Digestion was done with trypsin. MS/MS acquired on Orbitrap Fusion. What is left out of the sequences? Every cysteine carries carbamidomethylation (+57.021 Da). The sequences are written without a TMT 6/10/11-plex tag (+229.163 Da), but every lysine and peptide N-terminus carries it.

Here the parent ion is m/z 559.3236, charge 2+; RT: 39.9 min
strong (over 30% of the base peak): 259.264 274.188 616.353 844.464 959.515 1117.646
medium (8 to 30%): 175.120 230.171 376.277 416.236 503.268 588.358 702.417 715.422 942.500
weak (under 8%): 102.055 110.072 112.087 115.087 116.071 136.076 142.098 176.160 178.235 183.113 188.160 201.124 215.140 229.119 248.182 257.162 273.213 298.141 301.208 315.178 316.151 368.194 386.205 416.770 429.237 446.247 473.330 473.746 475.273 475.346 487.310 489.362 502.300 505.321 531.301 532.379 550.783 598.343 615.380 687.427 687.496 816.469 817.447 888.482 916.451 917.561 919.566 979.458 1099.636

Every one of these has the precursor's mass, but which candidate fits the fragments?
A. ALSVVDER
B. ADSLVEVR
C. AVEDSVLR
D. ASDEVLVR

B
The b and y ions that match come to 3 for A, 12 for B, 3 for C and 7 for D.

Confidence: 99%
Assigned peaks: {"E immonium": 102.055, "R-NH3 immonium": 112.087, "y1": 175.120, "intact tag": 230.171, "y2-NH3": 257.162, "a1": 273.213, "y2": 274.188, "int DSL-H2O": 298.141, "b1": 301.208, "int DSL": 316.151, "y3-NH3": 386.205, "b2": 416.236, "int SLVE": 429.237, "a3": 475.273, "y4": 502.300, "b3": 503.268, "a4": 588.358, "b4-H2O": 598.343, "y5": 615.380, "b4": 616.353, "a5": 687.427, "y6": 702.417, "b5": 715.422, "a6": 816.469, "y7": 817.447, "b6": 844.464, "precursor": 1117.646}